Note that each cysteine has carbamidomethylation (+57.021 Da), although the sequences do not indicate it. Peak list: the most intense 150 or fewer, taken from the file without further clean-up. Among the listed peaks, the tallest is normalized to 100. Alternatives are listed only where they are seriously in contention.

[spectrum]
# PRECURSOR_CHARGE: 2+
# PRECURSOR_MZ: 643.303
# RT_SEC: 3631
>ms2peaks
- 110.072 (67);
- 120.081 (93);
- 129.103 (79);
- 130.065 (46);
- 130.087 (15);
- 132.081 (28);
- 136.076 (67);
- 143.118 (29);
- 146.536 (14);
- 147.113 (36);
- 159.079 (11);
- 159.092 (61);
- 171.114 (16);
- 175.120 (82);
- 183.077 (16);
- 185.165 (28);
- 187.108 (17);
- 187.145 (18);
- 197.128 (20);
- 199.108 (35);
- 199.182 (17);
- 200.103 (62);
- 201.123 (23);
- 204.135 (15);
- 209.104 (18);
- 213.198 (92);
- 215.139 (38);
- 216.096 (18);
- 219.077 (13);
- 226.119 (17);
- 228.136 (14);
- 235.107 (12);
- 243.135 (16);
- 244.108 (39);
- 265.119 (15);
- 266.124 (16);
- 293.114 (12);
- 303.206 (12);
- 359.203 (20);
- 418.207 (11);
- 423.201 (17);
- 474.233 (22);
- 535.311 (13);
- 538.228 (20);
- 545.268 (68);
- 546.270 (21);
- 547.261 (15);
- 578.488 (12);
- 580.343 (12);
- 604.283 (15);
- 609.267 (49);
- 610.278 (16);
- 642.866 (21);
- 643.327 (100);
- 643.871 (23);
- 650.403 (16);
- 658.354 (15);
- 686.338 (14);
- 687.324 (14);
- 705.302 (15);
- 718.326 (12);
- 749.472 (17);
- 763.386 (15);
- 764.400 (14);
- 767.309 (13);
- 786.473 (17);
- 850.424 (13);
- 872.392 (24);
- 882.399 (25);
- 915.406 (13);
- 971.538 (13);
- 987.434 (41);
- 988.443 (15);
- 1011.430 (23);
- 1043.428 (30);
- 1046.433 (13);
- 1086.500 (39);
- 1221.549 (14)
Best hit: AQVDWFSNYR
Confidence: confident, 99%
Formula: C59H80N16O17
Theoretical neutral mass: 1284.5887 Da
Cleavages seen: 3 of 9
Protein: Mitochondrial inner membrane protease ATP23 homolog (atp23, A4IGF3)
Protein positions: 144-153
Protein's organism: Danio rerio
Order not fixed by the main ion series: A1-Q2, D4-Y9
Identified fragments:
- F immonium, 120.08
- Y immonium, 136.08
- W immonium, 159.09
- y1, 175.12
- b2-17, 183.08
- b2, 200.10
- y7, 987.43
- y7+i, 988.44
- y8, 1086.50

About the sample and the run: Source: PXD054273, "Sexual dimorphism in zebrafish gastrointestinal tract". The analysed material came from Danio rerio. Sample details: material: gastrointestinal tract. Peptides were generated by digestion with trypsin. The instrument was Q Exactive HF, and the fragmentation method was HCD.